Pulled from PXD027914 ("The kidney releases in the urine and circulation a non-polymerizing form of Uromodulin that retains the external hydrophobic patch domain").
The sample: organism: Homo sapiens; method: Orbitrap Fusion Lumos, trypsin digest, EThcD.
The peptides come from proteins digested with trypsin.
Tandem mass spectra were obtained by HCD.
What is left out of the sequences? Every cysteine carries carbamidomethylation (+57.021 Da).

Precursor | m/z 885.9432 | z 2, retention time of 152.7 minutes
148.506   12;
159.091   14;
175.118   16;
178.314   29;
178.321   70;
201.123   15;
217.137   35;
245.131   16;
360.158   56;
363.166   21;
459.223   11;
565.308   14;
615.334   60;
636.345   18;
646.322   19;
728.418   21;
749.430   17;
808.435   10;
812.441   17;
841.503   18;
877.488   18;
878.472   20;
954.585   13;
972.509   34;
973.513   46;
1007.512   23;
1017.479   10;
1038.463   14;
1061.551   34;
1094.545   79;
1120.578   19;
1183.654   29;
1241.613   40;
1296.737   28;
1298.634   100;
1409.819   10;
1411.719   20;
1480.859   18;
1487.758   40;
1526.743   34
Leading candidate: MLDLGFSEELANIYR (99%)
Calculated mass: 1769.8658 Da | Matched intensity: 44% | Cleavages seen: 11 of 14 | Measured neutral mass: 1769.872 Da
Peak labels:
y11 1298.634
y9 1094.545
b3 360.158
y10 1241.613
a2 217.137
y13 1526.743
y8 1007.512
y7 878.472
y12 1411.719
y5 636.345
y6 749.430
y1 175.118
b2 245.131
y4 565.308
Another precursor seems to contribute: QYAILNDILLPELEK (2+), giving b3 363.166, y5 615.334, y6 728.418, y7 841.503, y8 954.585, y10 1183.654, y11 1296.737, y12 1409.819, y13 1480.859